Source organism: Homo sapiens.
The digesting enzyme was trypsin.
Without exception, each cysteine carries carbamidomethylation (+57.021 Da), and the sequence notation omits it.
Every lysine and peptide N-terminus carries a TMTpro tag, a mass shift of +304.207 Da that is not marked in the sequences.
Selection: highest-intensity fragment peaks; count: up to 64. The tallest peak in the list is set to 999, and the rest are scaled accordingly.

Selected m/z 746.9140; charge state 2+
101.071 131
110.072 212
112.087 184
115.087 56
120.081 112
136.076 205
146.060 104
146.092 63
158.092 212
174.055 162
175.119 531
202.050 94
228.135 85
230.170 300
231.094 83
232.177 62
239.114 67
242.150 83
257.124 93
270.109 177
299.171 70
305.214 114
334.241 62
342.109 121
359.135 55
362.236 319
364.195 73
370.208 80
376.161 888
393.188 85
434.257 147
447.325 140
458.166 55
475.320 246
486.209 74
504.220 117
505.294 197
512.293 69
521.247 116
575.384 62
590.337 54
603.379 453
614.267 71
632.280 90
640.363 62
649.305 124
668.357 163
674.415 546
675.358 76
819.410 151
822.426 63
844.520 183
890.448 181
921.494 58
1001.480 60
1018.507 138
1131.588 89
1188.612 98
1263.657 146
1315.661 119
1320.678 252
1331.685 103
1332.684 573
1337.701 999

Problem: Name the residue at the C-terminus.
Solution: Arginine [R].

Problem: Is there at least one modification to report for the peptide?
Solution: Yes, it bears dioxidation on W9.

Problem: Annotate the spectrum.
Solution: 175.119 y1, 393.188 y2, 521.247 y3, 649.305 y4, 819.410 y6, 890.448 y7, 1018.507 y8, 1131.588 y9, 362.236 b1, 475.320 b2, 603.379 b3, 674.415 b4, 844.520 b6, 158.092 y1-NH3, 376.161 y2-NH3, 504.220 y3-NH3, 632.280 y4-NH3, 1001.480 y8-NH3, 334.241 a1, 447.325 a2, 575.384 a3, 228.135 internal VQ, 242.150 internal LQ, 257.124 internal QQ, 299.171 internal AVQ, 370.208 internal QAAV, 101.071 imm Q, 112.087 imm R-NH3, 305.214 whole tag

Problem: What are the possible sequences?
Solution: GLQAAVQQW(diox)R (90%)

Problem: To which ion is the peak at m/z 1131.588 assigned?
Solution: The ion observed at m/z 1131.588 is y9. It represents the last 9 residues (LQAAVQQWR), charge 1+.